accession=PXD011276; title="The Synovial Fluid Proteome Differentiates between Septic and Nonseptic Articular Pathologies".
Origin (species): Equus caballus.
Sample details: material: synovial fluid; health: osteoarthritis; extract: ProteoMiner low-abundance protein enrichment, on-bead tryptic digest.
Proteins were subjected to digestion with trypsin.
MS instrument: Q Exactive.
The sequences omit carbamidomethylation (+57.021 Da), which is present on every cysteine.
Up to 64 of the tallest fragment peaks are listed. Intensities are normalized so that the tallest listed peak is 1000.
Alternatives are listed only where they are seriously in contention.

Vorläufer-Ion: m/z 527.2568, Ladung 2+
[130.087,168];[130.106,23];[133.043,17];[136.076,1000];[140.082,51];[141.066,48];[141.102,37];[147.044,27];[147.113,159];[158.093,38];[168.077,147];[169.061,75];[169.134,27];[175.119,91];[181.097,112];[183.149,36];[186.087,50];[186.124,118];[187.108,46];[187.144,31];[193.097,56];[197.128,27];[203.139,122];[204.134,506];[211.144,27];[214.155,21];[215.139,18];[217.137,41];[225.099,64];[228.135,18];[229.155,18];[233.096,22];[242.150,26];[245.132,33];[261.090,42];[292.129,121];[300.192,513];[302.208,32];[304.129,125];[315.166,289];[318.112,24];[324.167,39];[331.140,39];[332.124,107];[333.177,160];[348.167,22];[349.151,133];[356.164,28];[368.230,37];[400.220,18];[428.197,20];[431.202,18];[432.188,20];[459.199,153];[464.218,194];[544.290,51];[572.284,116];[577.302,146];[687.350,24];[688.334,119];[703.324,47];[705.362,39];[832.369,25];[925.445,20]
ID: QGYQLMEGK (99%)
Calculated mass: 1052.4961 Da | Intensity explained: 71% | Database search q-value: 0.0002 | From protein: Complement C1r subcomponent (C1R, F6Z5L1) | Location: 341-349 | Organism: Equus caballus
What each peak is:
  136.076 immonium Y
  204.134 y2
  315.166 y3-H2O
  464.218 y4
  130.087 y1-NH3
  333.177 y3
  147.113 y1
  459.199 b4-H2O
  168.077 b2-H2O
  577.302 y5
  349.151 b3
  292.129 internal YQ
  688.334 y6-NH3
  186.124 y2-H2O
  572.284 b5-H2O
  332.124 b3-NH3
  169.061 b2-NH3
  186.087 b2
  703.324 b6-H2O
  187.108 y2-NH3
  261.090 internal ME
  217.137 internal LM-CO
  331.140 b3-H2O
  705.362 y6
  158.093 a2
  245.132 internal LM
  242.150 internal QL
  832.369 b7-H2O
  687.350 y6-H2O
  318.112 internal MEG
  233.096 internal ME-CO
  214.155 internal QL-CO
  925.445 y8